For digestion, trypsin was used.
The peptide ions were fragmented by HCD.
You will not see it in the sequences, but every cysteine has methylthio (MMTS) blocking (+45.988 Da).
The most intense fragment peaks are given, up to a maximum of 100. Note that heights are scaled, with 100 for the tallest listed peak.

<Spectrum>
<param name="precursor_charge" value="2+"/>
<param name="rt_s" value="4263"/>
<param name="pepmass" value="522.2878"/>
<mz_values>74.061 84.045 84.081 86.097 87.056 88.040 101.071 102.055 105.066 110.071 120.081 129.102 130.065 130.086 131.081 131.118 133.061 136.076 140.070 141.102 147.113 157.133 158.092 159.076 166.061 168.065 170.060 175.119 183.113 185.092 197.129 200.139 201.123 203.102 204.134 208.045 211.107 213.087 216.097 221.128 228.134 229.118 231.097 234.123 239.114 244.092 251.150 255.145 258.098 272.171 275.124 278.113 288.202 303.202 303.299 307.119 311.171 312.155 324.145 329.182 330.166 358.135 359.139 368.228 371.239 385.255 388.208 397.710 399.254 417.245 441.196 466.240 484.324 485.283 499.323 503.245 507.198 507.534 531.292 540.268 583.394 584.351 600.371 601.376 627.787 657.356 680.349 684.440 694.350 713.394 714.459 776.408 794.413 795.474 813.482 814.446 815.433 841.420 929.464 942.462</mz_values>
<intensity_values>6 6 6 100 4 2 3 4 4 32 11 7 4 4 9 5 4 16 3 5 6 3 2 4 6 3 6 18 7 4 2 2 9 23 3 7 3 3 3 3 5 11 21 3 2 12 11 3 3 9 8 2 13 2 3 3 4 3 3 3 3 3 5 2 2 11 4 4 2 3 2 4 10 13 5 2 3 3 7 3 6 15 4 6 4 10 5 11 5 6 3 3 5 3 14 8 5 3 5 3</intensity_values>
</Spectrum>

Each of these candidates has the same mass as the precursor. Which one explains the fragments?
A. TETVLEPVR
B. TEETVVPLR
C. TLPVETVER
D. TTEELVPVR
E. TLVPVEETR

B, peptide TEETVVPLR. b and y ions with a match: 4 for A, 8 for B, 1 for C, 4 for D and 1 for E.

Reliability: 99%
Annotated peaks:
ion	m/z
y1+	175.119
y2+	288.202
y3+	385.255
y4+	484.324
y5+	583.394
y6+	684.440
y7+	813.482
b2+	231.097
y1-NH3+	158.092
y3-NH3+	368.228
y7-H2O+	795.474
b2-H2O+	213.087
a1+	74.061
a2+	203.102
internal-ETV-H2O	312.155
internal-ETV	330.166
immonium E-H2O	84.045
immonium L/I	86.097
immonium E	102.055
Likely co-fragmented peptide: LNTITPVVGK (2+, m/z 521.32): y1+ 147.113, y2+ 204.134, b2+ 228.134, y3+ 303.202, b3+ 329.182, y5+ 499.323, y6+ 600.371